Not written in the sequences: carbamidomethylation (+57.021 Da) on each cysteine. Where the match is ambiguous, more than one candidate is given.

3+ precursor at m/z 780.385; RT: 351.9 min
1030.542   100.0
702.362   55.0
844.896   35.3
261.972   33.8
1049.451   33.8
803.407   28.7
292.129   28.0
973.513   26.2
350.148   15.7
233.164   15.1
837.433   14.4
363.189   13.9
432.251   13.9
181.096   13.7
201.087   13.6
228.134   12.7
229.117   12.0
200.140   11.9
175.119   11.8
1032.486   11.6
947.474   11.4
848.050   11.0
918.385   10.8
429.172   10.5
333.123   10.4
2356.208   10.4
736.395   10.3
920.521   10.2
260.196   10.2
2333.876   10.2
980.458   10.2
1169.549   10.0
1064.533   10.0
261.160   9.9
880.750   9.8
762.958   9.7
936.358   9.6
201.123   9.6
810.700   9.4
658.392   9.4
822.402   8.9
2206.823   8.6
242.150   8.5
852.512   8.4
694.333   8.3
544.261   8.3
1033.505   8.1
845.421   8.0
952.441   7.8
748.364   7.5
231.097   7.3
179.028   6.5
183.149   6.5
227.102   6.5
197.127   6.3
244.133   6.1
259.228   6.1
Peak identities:
363.189 → y3
702.362 → y6
803.407 → y7
973.513 → y9
1030.542 → y10
429.172 → b4
936.358 → b8
1049.451 → b9
947.474 → y17-NH3++
228.134 → int. IGG
What it could be: {"DGQQTDYQIFIGGLTPEISEK": "90%"}
Modified residues: none; Explained intensity: 36%; Bonds covered: 8 of 20; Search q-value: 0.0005; Precursor neutral mass: 2338.133 Da; Order not shown by the fragments: D1-Q4, T5-Q8, F10-I11, G13-L14, P16-I18, S19-K21

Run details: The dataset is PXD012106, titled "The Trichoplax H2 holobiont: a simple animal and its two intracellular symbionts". Sample origin: Trichoplax sp. H2. Experimental condition: material: whole animals. Cleavage enzyme: trypsin. Instrument and fragmentation method: Q Exactive, HCD.